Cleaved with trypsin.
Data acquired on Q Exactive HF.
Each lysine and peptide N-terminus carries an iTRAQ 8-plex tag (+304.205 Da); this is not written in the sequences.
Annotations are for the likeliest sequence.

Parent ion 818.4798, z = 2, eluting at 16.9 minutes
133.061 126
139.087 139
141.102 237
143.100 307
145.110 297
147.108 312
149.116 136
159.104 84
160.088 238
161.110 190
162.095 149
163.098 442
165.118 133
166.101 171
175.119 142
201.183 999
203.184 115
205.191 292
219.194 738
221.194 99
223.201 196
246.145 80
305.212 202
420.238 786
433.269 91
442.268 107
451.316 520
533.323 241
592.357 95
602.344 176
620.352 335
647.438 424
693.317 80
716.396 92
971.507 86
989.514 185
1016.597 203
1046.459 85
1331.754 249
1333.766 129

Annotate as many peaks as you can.
tag ion 305.212; b1 420.238; y1 451.316; b2 533.323; a3 592.357; b3-H2O 602.344; b3 620.352; y3 647.438; b7-H2O 971.507; b7 989.514; y7 1016.597

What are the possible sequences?
DLSPNSAPVK
ID confidence: 99%

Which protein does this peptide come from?
Hemoglobin embryonic subunit alpha-like (A0A3Q1HT96), residues 50 to 59 (shared; other genes: 2).

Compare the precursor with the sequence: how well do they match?
The calculated value is m/z 818.4799, and the resulting error is -0.2 ppm.